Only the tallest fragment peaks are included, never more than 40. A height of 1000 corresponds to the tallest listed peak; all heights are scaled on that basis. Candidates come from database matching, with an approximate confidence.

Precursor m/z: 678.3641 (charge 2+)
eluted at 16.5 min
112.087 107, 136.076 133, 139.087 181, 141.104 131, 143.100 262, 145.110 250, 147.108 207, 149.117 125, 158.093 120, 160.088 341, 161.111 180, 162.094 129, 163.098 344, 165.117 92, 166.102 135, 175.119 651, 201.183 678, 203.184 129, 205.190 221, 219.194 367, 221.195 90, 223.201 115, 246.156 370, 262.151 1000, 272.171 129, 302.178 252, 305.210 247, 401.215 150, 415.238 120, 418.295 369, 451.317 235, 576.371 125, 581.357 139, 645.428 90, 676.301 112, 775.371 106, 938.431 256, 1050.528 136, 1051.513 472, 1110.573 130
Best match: [iTRAQ8plex]-LYVGNAGDSR, confident, 99%
Mass error: -0.8 ppm
Precursor neutral mass: 1354.714 Da
Order taken from the database: G4-D8
Assigned peaks:
m/z 262.151: y2
m/z 175.119: y1
m/z 418.295: b1
m/z 938.431: y9
m/z 305.210: cleaved tag
m/z 581.357: b2
m/z 136.076: immonium Y
m/z 158.093: y1-NH3
m/z 676.301: y7
m/z 112.087: immonium R-NH3
m/z 775.371: y8

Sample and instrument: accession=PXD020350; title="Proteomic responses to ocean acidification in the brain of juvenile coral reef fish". The origin of the sample is Acanthochromis polyacanthus. Sample conditions: material: whole brain; time: juvenile, 5 weeks old; extract: protein, tryptic peptides, SCX fractionated; mixed channels: control and elevated CO2 (short-term, long-term, inter-generational) for sensitive and tolerant parental phenotypes. Digestion: trypsin. Acquired on Q Exactive HF.